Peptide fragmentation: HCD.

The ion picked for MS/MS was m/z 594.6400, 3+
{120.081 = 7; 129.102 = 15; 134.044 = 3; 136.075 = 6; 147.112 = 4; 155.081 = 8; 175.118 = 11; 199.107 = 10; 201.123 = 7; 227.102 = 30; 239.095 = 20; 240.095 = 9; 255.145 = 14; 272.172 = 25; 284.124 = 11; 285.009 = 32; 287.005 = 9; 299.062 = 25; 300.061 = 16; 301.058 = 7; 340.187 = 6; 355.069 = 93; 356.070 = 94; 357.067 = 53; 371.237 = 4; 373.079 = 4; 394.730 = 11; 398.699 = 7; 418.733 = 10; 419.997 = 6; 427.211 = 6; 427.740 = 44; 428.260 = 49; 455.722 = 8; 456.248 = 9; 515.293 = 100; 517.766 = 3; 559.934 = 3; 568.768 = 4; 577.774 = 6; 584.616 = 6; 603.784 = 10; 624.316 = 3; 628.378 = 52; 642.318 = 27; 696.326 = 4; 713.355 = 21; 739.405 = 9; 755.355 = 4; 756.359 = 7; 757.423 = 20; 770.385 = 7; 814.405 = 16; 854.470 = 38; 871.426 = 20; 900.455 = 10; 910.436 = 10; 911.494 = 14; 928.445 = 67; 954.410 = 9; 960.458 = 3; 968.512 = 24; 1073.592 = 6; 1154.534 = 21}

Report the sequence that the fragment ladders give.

Charge 3+ and m/z 594.6400 put the neutral mass of the precursor at 1780.898 Da.

y series from the C-terminal end, starting value H2O + H+ (19.018):
y1 175.118: +156.100 = R
y2 272.172: +97.054 = P
y3 371.237: +99.065 = V
y4 428.260: +57.023 = G
y5 515.293: +87.033 = S
y6 628.378: +113.085 = L/I
y7 757.423: +129.045 = E
y8 854.470: +97.047 = P
y9 911.494: +57.024 = G
y10 968.512: +57.018 = G
Last y ion to MH+: 813.39 = an open gap

Starting from a proton (1.007), the b series reads from the N-terminus:
b? 456.248: +455.241 = an open gap
b? 642.318: +186.070 = a gap (could be W, or A + D, or E + G, in either order)
b? 713.355: +71.037 = A
b? 814.405: +101.050 = T
b? 871.426: +57.021 = G
b? 928.445: +57.019 = G
b? 1154.534: +226.089 = a gap (could be E + P, in either order)

Sequence with mass gaps: <gap 455.241><gap 186.070>ATGGPELSGVPR. I and L are not distinguished.

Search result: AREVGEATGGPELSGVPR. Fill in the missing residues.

455.241: AREV, 455.249 by calculation
186.070: GE, 186.064 by calculation
Calculated mass 1780.907 Da; observed 1780.898 Da.

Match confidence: very strong
Peak annotations:
155.081 internal GP
175.118 y1
199.107 internal PE-CO
201.123 internal LS
227.102 internal PE
255.145 y2-NH3
272.172 y2
284.124 internal GPE
340.187 internal PEL
371.237 y3
398.699 b8-H2O++
418.733 y8-H2O++
427.211 b9-H2O++
427.740 y8++
428.260 y4
455.722 b10-H2O++
456.248 b4
515.293 y5
568.768 b12-H2O++
577.774 b12++
624.316 b6-H2O
628.378 y6
642.318 b6
696.326 b7-NH3
713.355 b7
739.405 y7-H2O
757.423 y7
814.405 b8
854.470 y8
871.426 b9
900.455 a10
910.436 b10-H2O
911.494 y9
928.445 b10
968.512 y10
1154.534 b12